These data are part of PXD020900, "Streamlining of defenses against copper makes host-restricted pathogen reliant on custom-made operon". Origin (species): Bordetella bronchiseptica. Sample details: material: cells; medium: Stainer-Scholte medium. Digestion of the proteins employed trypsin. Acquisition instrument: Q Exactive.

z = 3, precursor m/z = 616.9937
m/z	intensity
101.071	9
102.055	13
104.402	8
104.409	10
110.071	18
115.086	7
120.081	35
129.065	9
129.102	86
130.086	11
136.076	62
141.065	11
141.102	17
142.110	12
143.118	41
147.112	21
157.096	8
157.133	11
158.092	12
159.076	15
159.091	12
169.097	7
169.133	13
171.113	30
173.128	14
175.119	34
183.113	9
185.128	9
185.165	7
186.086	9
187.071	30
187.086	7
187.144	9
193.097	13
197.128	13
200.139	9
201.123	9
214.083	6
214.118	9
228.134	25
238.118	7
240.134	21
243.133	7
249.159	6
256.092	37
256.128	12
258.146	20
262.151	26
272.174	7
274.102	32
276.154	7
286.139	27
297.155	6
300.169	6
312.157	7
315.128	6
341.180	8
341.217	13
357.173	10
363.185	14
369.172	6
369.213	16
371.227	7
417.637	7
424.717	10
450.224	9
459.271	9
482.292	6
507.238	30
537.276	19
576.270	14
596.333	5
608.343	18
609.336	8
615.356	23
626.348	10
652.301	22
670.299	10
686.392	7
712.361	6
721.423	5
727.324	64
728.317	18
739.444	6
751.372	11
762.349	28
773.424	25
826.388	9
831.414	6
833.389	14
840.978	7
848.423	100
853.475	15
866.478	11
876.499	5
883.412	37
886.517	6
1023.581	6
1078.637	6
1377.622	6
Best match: EKPTGIINLGVGYGSSEK 99%
Modified residues: none; Molecular formula: C81H133N21O28; Precursor mass error: -2.0 ppm; Bonds covered: 13 of 17; Organism: Bordetella bronchiseptica
Assignments: 102.055 is a1; 129.102 is y1-H2O; 130.086 is y1-NH3; 136.076 is immonium Y; 147.112 is y1; 169.097 is b3-H2O²⁺; 214.118 is internal GVG; 238.118 is internal PTG-H2O; 240.134 is b2-H2O; 256.128 is internal PTG; 258.146 is b2; 276.154 is y2; 341.217 is internal IIN; 363.185 is y3; 369.213 is internal PTGI; 450.224 is y4; 507.238 is y5; 608.343 is b6-H2O; 626.348 is b6; 652.301 is y6-H2O; 670.299 is y6; 721.423 is b7-H2O; 727.324 is y7; 739.444 is b7; 826.388 is y8; 853.475 is b8; 883.412 is y9; 1023.581 is b10
Likely interfering peptide: GESLPVDFTNR [z=2] - 175.119 is y1; 187.071 is b2; 274.102 is b3; 537.276 is y4; 751.372 is y6; 848.423 is y7